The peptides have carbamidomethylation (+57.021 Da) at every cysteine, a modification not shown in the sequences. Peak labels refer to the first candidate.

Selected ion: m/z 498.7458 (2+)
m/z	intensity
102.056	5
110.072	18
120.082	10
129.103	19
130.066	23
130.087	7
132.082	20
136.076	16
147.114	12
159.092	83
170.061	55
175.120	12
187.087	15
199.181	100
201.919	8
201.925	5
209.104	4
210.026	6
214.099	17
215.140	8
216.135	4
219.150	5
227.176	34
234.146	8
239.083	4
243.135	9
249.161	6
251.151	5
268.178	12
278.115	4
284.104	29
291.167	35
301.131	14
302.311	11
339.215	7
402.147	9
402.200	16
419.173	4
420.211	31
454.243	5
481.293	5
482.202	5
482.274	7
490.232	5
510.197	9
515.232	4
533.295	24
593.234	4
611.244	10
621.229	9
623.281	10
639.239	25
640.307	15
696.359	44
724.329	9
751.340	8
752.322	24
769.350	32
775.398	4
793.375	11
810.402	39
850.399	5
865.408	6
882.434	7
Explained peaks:
- 147.114: y1+ +K
- 234.146: y2+ +S
- 291.167: y3+ +G
- 420.211: y4+ +E
- 533.295: y5+ +I
- 696.359: y6+ +Y
- 810.402: y7+ +N
- 301.131: b2+ +WN
- 129.103: y1-H2O+
- 130.087: y1-NH3+
- 216.135: y2-H2O+
- 402.200: y4-H2O+
- 793.375: y7-NH3+
- 284.104: b2-NH3+
- 490.232: parent-NH3++
- 102.056: imm E
- 136.076: imm Y
- 159.092: imm W
Match: WNYIEGSK, high
Modified residues: none
Formula: C46H65N11O14
Monoisotopic mass: 995.4712 Da
Bond coverage: 7 of 7
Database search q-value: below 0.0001
Species: Bos taurus
Residues the ladder does not order: none

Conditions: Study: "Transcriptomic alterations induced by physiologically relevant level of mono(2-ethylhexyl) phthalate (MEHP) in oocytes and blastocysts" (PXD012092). Species sampled: Bos taurus. The sample: material: in vitro matured oocytes (pool of 200). Proteolysis was carried out with trypsin. The instrument in this experiment was Q Exactive.